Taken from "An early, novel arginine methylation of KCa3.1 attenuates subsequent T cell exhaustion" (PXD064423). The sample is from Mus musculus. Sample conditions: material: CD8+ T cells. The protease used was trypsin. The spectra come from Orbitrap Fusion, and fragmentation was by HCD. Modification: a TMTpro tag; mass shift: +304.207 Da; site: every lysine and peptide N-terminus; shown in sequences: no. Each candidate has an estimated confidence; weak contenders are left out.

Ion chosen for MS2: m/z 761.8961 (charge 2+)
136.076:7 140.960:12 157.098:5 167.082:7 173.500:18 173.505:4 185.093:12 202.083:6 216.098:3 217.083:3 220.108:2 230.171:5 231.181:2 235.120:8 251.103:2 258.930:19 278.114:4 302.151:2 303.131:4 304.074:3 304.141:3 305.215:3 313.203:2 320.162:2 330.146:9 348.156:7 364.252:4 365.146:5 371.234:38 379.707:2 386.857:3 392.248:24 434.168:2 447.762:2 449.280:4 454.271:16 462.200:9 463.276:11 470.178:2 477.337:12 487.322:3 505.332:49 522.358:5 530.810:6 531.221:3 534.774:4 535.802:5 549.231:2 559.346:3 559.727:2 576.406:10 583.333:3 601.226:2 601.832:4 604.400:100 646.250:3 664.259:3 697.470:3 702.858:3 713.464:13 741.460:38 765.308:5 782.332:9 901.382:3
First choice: SIVHPSYNSNT - 0.99
PTMs: only the fixed ones; Formula: C60[13C]7H104N16[15N]2O22; Error: +1.9 ppm; Backbone bonds with an ion: 6 of 10; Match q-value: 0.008; From protein: Serine protease 1 (PRSS1, P00760); Residues: 93-103; Protein's organism: Bos taurus; Measured neutral mass: 1521.778 Da
Marked peaks: 604.400 -> b3, 505.332 -> b2, 741.460 -> b4, 392.248 -> b1, 454.271 -> b6-H2O++, 713.464 -> a4, 185.093 -> int(PS), 477.337 -> a2, 463.276 -> b6++, 576.406 -> a3, 330.146 -> int(PSY-H2O), 462.200 -> int(PSYN), 782.332 -> y7, 235.120 -> int(HP), 348.156 -> int(PSY), 167.082 -> int(PS-H2O), 136.076 -> imm. Y, 202.083 -> int(NS), 365.146 -> int(SYN), 535.802 -> b7-H2O++, 157.098 -> int(PS-CO), 765.308 -> y7-NH3, 278.114 -> int(YN), 303.131 -> y3-H2O, 364.252 -> a1, 601.832 -> b8++, 305.215 -> cleaved tag, 487.322 -> b2-H2O, 901.382 -> y8-H2O, 216.098 -> y2-H2O, 217.083 -> y2-NH3, 549.231 -> int(PSYNS), 251.103 -> int(SY)